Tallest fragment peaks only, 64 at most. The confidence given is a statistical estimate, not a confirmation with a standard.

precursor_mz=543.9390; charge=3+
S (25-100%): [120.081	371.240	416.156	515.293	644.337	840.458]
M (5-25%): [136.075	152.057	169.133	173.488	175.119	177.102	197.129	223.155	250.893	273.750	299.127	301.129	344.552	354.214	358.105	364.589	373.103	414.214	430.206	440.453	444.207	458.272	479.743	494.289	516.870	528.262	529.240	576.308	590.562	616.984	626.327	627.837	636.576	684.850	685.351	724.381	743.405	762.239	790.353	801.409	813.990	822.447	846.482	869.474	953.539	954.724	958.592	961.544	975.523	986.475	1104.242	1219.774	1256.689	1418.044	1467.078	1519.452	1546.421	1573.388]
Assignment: GGFDYHLPVEGSPVR, 99%
Molecular formula: C74H108N20O22
Theoretical neutral mass: 1628.7947 Da
Matched intensity: 62%
Cleavages seen: 9 of 14
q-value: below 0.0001
Measured neutral mass: 1628.795 Da
Residues the ladder does not order: G1-F3, D4-H6, P13-V14
Marked peaks: 120.081 imm(F), 136.075 imm(Y), 169.133 int(PV-CO), 175.119 y1, 197.129 int(PV), 301.129 int(YH), 354.214 y3-NH3, 371.240 y3, 414.214 int(YHL), 416.156 int(DYH), 444.207 b8++, 458.272 y4, 515.293 y5, 529.240 int(DYHL), 626.327 y6-H2O, 644.337 y6, 684.850 y12++, 685.351 y12++ iso1, 743.405 y7, 790.353 b7, 822.447 y8-H2O, 840.458 y8, 953.539 y9, 986.475 b9

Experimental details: Source organism: Chlamydomonas reinhardtii. Sample conditions: material: soluble secretome of mating gametes; extract: SDS-PAGE gel slice, tryptic digest. Proteolysis: trypsin. The measurements were made on Orbitrap Fusion.